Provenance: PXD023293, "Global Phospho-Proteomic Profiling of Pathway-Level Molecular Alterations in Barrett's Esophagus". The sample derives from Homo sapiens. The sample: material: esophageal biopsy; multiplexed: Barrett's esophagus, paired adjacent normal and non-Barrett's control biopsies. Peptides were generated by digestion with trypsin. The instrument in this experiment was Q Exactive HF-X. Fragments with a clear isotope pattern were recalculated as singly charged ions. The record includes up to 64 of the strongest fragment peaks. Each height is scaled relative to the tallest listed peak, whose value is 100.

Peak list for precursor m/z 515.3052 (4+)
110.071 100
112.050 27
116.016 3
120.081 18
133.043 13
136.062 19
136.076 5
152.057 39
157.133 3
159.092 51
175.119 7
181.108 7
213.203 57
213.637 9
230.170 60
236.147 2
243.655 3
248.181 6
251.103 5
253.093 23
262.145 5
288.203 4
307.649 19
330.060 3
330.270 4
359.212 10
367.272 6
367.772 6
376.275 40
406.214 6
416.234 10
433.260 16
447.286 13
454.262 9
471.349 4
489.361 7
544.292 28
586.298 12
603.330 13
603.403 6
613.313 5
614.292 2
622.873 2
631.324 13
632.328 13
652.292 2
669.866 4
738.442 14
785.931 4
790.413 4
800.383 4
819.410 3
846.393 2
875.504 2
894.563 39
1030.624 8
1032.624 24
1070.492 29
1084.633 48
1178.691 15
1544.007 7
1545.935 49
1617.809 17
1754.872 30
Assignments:
110.071,imm. H
133.043,imm. C(cam)
230.170,intact tag
307.649,b3(2+)
376.275,y1
454.262,b2
471.349,y2-H2O
489.361,y2
586.298,a3
603.403,y3
614.292,b3
1084.633,b5
ID: (tmt)-SHC(cam)LK(tmt)LEENIK(tmt)
Certainty: 0.99
Calculated monoisotopic mass: 2057.1912 Da | Bonds covered: 6 of 10 | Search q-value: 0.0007 | Source protein: Keratin, type II cytoskeletal 80 (KRT80, Q6KB66)